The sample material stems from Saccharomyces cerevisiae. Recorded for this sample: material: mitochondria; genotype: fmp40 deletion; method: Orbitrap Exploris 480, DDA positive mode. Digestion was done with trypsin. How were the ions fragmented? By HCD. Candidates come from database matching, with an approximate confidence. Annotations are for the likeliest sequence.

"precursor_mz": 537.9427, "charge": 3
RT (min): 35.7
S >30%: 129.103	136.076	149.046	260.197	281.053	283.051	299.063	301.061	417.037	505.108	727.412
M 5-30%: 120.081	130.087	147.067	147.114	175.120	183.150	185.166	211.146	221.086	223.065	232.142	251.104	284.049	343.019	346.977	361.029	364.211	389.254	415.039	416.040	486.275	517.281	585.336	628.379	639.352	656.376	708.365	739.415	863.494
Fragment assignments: y1 +K = 147.114, y2 +L = 260.197, y6 = 708.365, b4 = 486.275, b5 +V = 585.336, b6 +A = 656.376, y1-H2O = 129.103, y1-NH3 = 130.087, b6-NH3 = 639.352, b7-H2O = 739.415, a6 = 628.379, imm. F = 120.081
Peptide matches:
1) IRSEVATM(ox)DFADLK | 0.90
Formula: C69H114N18O24S
Calculated mass: 1610.7974 Da
Error: +5.5 ppm
Bond coverage: 6 of 13
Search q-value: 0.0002
Species: Saccharomyces cerevisiae
Measured neutral mass: 1610.806 Da